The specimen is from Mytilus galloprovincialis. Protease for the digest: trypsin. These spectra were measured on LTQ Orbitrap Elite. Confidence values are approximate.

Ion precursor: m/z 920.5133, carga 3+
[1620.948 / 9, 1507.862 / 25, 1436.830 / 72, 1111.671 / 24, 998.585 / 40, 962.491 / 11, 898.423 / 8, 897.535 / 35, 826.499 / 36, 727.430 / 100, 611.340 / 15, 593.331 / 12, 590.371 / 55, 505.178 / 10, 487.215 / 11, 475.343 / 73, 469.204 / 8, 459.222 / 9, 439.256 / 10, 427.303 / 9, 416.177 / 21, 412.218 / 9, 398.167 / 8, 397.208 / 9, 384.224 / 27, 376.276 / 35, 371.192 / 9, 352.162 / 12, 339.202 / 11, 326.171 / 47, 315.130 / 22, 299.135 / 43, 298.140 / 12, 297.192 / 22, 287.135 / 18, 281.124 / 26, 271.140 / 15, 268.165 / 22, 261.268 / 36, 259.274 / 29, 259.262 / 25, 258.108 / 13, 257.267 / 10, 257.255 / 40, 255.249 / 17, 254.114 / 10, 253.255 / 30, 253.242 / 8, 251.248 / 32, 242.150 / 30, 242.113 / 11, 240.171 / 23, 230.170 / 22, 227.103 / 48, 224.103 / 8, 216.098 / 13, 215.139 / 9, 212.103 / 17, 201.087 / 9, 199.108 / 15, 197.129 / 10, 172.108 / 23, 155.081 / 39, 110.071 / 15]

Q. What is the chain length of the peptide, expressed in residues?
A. Length: 26 residues.

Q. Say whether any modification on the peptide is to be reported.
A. Yes. Modification(s): a TMT 6/10/11-plex tag on K26.

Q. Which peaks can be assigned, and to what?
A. 376.276: y1 +K[TMT6plex], 475.343: y2 +V, 590.371: y3 +D, 727.430: y4 +H, 826.499: y5 +V, 897.535: y6 +A, 998.585: y7 +T, 1111.671: y8 +L, 1436.830: y11 +PEV, 1507.862: y12 +A, 1620.948: y13 +I, 242.113: b3 +SGP, 299.135: b4 +G, 412.218: b5 +I, 898.423: b11, 224.103: b3-H2O, 281.124: b4-H2O, 271.140: a4, 384.224: a5, 155.081: internal GP, 197.129: internal LT-H2O, 199.108: internal PE-CO, 201.087: internal AE, 212.103: internal GPG, 215.139: internal LT, 216.098: internal TGG, 227.103: internal PE, 242.150: internal IQ, 258.108: internal GAE, 268.165: internal PGI, 287.135: internal ATGG, 298.140: internal APE, 315.130: internal GGAE, 326.171: internal PEV, 339.202: internal PGIA, 352.162: internal VHD, 371.192: internal EIQ, 397.208: internal APEV, 439.256: internal PEVL, 611.340: internal PEVLTA, 110.071: immonium H, 230.170: intact tag

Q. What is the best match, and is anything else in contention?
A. SGPGIATGGAEIQIAPEVLTAVHDVK[TMT6plex]
Match confidence: confident
Other possibilities: none in contention

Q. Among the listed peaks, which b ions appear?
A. b3, b4, b5 and b11.

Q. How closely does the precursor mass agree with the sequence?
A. That is an error of +4.1 ppm, since the calculated m/z is 920.5095.

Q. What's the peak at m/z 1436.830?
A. Peak m/z 1436.830 -> y11: the last 11 residues (PEVLTAVHDVK), charge 1+.

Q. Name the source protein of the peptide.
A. Coactosin-like protein (MGAL_10B065648, A0A8B6FSW2), residues 172 to 197.